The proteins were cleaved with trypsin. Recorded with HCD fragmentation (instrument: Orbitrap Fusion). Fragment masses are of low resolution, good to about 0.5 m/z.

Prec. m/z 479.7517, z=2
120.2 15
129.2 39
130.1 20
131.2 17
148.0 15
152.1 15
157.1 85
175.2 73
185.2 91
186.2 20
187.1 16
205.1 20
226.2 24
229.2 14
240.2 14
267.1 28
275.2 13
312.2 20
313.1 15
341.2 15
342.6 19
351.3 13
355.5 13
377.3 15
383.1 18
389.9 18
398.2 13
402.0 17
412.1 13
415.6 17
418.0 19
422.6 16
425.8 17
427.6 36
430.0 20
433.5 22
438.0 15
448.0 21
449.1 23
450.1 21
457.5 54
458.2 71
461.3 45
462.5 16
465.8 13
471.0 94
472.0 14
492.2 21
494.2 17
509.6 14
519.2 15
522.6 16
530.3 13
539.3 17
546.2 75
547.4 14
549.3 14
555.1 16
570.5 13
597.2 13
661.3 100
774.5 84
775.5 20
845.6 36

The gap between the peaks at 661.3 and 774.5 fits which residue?
The peaks are 113.2 apart, matching leucine or isoleucine (L/I) with residue mass 113.1.

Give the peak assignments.
157.1 a2 or y1-H2O
175.2 y1
185.2 b2
471.0 precursor-H2O^2
546.2 y4
547.4 y4+i
661.3 y5
774.5 y6
775.5 y6+i
845.6 y7

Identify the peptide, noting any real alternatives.
LALDQQDR [almost certain]

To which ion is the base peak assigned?
The ion y5 accounts for m/z 661.3: the last 5 residues (DQQDR), charge 1+.